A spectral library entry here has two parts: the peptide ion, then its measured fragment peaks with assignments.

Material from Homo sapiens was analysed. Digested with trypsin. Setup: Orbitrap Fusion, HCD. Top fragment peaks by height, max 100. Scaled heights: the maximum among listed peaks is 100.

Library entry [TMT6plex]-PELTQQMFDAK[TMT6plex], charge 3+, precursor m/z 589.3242
101.071,18 "immonium Q"
102.055,13 "immonium E"
104.053,14 "immonium M"
110.071,16
115.086,5
120.081,45 "immonium F"
136.075,5
159.091,5
173.453,12
173.463,16
175.119,15
199.108,8
212.103,9
227.103,8
228.135,6
230.113,6
230.170,30 "whole tag"
240.098,7
248.181,31
251.121,5
257.124,6
263.102,6
271.139,8
326.697,18
329.238,6
335.701,7
342.129,5
376.275,73 "y1"
390.726,18
414.766,9
428.763,8
429.264,13
446.244,5
447.313,74 "y2"
456.265,29 "b2"
460.709,25
463.760,10
473.292,13
485.307,5
485.808,10
489.360,16
503.339,9
505.319,7
523.345,5
536.666,5
537.001,9
559.881,8
562.340,86 "y3"
569.350,58 "b3"
572.364,7
575.695,7
579.288,17
579.865,5
580.349,5
580.837,6
584.842,8
592.367,6
598.378,5
602.354,13
620.360,24
628.411,18
637.352,9
652.387,30 "b4-H2O"
661.413,7
670.398,50 "b4"
674.591,5
675.427,9
691.403,5 "y4-H2O"
692.933,29
694.313,27
709.409,83 "y4"
712.418,11
715.439,13
721.408,18
748.399,6
749.404,100
749.475,17
749.976,17
762.365,6
770.464,9 "a5"
780.446,5 "b5-H2O"
786.478,10
798.456,47 "b5"
802.403,7
813.503,8
815.487,7
820.478,6
823.359,30
840.448,28 "y5"
848.471,19
857.525,7
861.435,5
898.519,10 "a6"
909.494,6 "b6-NH3"
915.518,10
920.412,82
926.514,56 "b6"
970.609,6
1012.538,12
1057.555,14 "b7"
Confidence: 99%